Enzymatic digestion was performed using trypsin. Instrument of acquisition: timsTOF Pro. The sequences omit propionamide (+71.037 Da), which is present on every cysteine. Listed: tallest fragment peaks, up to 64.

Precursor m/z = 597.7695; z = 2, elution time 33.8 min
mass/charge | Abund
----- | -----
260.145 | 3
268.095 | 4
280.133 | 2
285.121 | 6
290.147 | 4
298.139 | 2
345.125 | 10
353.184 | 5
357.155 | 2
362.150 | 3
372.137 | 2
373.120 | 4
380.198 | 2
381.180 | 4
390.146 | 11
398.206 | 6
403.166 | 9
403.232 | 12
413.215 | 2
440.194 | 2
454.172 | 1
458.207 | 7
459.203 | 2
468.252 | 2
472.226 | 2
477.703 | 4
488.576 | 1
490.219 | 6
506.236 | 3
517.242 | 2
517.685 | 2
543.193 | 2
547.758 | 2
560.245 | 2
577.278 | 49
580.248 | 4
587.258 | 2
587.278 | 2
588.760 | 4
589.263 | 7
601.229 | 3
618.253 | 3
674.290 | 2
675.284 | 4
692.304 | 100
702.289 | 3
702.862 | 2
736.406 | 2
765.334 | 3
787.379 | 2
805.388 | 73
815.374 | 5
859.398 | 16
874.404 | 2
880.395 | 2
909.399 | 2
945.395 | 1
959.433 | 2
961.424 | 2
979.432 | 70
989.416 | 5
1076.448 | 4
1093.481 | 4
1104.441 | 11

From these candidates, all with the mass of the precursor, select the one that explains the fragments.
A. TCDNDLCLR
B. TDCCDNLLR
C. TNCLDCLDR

Answer: C

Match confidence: 99%
Explained peaks: y4-H2O^2 280.133; y2 290.147; a3 362.150; b3-H2O 372.137; b3-NH3 373.120; b3 390.146; internal-CLD 403.166; y3 403.232; y7^2 490.219; y4-NH3 560.245; y4 577.278; p-H2O^2 588.760; b5-NH3 601.229; b5 618.253; y5-H2O 674.290; y5-NH3 675.284; y5 692.304; y6-H2O 787.379; y6 805.388; y7-H2O 961.424; y7 979.432; y8-NH3 1076.448; y8 1093.481